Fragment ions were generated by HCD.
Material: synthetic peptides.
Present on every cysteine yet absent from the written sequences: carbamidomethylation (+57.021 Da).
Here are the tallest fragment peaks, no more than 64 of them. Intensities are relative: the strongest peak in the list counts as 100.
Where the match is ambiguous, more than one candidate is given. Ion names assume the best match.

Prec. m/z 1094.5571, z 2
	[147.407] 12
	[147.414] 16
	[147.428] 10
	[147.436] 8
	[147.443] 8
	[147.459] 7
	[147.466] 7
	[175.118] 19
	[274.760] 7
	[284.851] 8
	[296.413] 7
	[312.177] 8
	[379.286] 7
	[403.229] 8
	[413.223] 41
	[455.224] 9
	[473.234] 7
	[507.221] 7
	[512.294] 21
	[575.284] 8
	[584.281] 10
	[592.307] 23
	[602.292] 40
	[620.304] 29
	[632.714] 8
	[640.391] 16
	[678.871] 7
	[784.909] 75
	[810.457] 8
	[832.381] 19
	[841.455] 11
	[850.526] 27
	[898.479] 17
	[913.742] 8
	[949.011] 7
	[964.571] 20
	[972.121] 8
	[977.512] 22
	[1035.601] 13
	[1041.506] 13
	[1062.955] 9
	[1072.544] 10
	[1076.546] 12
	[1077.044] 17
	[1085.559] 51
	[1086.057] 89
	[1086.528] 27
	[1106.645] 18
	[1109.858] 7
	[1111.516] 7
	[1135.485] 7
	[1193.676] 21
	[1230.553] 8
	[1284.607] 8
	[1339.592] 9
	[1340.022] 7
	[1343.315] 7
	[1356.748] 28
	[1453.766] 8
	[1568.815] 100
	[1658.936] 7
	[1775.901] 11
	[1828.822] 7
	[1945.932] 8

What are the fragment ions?
175.118 [y1], 312.177 [y2], 413.223 [y3], 507.221 [b6], 512.294 [y4], 592.307 [a7], 602.292 [b7-H2O], 620.304 [b7], 640.391 [y5], 678.871 [y12++], 784.909 [y14++], 832.381 [b9], 841.455 [y15++], 850.526 [y7], 898.479 [y17++], 949.011 [y18++], 964.571 [y8], 977.512 [y19++], 1035.601 [y9], 1085.559 [parent-H2O++], 1086.057 [parent-NH3++], 1106.645 [y10], 1193.676 [y11], 1356.748 [y12], 1453.766 [y13-H2O], 1568.815 [y14], 1775.901 [b18]

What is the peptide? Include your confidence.
FSGTGGLPDYSAANPIKVTHR
Estimated confidence: high

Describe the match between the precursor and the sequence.
The calculated value is m/z 1094.5609, and the resulting error is -3.5 ppm.

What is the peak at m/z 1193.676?
The ion observed at m/z 1193.676 is y11. It represents the last 11 residues (SAANPIKVTHR), charge 1+.

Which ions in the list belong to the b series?
b6, b7, b9 and b18.